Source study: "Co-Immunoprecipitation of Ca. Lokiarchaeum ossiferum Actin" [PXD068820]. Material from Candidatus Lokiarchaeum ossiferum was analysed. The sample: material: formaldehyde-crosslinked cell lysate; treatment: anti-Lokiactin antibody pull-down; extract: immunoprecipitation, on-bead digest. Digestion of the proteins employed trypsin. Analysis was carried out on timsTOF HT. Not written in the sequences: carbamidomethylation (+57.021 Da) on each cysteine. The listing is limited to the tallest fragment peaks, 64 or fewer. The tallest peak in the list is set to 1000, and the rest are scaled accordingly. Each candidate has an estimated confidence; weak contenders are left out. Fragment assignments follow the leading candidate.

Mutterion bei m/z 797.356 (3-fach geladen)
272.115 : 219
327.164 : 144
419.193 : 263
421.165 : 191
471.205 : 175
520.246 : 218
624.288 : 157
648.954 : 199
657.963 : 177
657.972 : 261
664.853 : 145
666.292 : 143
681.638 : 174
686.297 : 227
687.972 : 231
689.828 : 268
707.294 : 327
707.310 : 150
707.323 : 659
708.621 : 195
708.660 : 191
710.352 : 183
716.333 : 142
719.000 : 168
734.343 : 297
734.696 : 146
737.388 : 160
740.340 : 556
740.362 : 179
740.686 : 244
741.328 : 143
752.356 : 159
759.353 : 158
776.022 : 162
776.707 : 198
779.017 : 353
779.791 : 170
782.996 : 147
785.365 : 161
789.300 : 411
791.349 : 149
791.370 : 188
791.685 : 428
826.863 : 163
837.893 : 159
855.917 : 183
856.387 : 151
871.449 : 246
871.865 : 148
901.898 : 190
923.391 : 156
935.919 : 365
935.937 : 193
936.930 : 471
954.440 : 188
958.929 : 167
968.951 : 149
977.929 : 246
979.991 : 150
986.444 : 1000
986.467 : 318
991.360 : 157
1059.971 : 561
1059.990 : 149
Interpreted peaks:
ion	m/z
b4	419.193
int. SVM(+15.99)H	471.205
b5	520.246
precursor-H2O^3+	791.349
precursor-NH3^3+	791.685
y14^2+	855.917
y15^2+	935.919
y16-CH4SO^2+	954.440
y16-NH3^2+	977.929
y16^2+	986.444
y17^2+	1059.971
Best candidate: GDVFTCSVM(+15.99)HEALHNHYTQK
Confidence: 0.25